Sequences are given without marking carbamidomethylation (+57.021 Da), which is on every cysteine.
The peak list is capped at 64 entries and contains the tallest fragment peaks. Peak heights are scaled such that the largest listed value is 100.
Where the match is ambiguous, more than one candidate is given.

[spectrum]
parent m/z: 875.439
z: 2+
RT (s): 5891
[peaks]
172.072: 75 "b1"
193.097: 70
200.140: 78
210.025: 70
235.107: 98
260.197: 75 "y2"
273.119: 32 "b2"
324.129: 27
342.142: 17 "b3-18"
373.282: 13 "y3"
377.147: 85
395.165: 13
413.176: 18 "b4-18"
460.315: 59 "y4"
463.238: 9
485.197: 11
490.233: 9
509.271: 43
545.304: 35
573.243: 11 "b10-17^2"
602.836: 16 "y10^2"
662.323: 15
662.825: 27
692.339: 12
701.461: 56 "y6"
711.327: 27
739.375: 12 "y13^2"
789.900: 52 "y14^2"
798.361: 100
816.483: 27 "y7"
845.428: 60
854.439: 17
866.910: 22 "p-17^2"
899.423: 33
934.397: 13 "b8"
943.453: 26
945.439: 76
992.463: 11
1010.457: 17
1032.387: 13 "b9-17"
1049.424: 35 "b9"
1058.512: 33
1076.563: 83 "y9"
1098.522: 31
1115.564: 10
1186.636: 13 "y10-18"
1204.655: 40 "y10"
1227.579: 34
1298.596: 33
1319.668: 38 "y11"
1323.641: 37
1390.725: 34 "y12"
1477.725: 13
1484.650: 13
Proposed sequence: (carb)-QTSADKMEDLQSLLK (fairly high, 85%); or none of these (very low, 15%)
Modified residues: carbamylation on the N-terminus; Calculated monoisotopic mass: 1748.8615 Da; Intensity explained: 39%; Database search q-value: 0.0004; Protein's organism: Salmo salar; Observed mass: 1748.863 Da

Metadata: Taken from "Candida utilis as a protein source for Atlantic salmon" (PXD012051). Sampled organism(s): Salmo salar. Sample conditions: material: blood plasma. Cleavage enzyme: trypsin. MS used: Q Exactive.